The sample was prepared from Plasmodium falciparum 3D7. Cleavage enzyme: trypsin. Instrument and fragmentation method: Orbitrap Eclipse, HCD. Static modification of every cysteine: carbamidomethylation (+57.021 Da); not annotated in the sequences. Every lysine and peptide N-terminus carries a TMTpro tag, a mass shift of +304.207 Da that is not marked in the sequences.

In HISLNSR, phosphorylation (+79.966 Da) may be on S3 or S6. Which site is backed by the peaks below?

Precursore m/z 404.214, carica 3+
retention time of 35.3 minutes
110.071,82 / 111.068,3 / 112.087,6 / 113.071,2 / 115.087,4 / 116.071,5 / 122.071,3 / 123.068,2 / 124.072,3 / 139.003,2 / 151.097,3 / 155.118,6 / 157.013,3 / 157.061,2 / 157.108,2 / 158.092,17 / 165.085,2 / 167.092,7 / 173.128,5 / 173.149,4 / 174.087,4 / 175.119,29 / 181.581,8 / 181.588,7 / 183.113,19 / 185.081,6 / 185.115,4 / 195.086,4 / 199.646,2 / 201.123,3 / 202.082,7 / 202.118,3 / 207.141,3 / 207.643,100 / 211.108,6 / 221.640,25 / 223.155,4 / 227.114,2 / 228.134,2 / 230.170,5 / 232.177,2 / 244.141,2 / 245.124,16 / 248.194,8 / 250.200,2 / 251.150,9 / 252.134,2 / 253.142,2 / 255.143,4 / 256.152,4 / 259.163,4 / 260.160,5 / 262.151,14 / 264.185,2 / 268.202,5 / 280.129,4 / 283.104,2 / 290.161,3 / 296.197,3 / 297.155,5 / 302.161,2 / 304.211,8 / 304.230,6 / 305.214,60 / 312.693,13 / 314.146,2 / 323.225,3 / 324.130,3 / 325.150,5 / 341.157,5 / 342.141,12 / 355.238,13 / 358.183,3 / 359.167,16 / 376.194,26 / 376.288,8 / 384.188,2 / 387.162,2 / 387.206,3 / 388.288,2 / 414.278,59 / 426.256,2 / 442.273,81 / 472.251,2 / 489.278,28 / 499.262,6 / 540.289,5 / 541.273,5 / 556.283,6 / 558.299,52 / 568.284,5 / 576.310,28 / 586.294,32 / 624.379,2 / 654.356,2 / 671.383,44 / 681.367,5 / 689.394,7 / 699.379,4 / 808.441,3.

The ion evidence from y2 at 262.151, y3 at 376.194 and y4 at 489.278 matches a modified S3 and not a modification on S6. The modification lies on S3, hence HIS[Phospho]LNSR.

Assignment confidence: secure, 99%
Peaks accounted for:
imm(H)	110.071
b1	442.273
tag ion	305.214
a1	414.278
y5-98	558.299
y6-98	671.383
y1	175.119
y4	489.278
y3	376.194
b1^2	221.640
y1-17	158.092
y2-17	245.124
y3-17	359.167
y2	262.151
b3-98^2	312.693
int. NS	202.082
imm(R-17)	112.087
int. NS-28	174.087
y3-18	358.183
y2-18	244.141
y4-17	472.251
int. LN	228.134
b3-98	624.379
y1-18	157.108
b5-98^2	426.256